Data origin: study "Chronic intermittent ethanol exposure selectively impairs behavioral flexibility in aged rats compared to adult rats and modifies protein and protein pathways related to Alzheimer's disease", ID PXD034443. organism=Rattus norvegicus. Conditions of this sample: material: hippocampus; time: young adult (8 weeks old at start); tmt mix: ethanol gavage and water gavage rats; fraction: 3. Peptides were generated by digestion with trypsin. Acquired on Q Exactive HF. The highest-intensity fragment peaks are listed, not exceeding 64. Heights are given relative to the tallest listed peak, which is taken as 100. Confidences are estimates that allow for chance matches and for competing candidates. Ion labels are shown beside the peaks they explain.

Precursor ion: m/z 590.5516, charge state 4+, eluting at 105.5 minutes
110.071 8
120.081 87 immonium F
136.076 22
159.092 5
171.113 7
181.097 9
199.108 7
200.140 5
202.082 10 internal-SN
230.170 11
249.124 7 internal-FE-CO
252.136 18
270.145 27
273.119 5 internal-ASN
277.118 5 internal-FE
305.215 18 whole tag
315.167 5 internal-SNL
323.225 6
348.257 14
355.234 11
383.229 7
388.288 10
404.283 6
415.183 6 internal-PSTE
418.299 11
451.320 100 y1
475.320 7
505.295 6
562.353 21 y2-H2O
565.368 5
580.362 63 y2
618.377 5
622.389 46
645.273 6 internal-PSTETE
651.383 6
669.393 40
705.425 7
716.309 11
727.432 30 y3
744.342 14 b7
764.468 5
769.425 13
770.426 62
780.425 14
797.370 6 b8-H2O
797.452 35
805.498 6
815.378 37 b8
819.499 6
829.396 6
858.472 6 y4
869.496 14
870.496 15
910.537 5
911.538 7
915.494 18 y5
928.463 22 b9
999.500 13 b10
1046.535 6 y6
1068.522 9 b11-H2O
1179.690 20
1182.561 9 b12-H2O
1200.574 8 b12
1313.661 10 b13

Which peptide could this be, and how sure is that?
VPSTETEALASNLMGMFEK[+304.2071]
Confidence: very strong

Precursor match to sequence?
Using the theoretical m/z of 590.5516, one obtains an error of +0.1 ppm.

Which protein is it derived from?
Rab GDP dissociation inhibitor alpha (Gdi1, P50398), residues 119 to 137.

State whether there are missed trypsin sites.
No missed sites.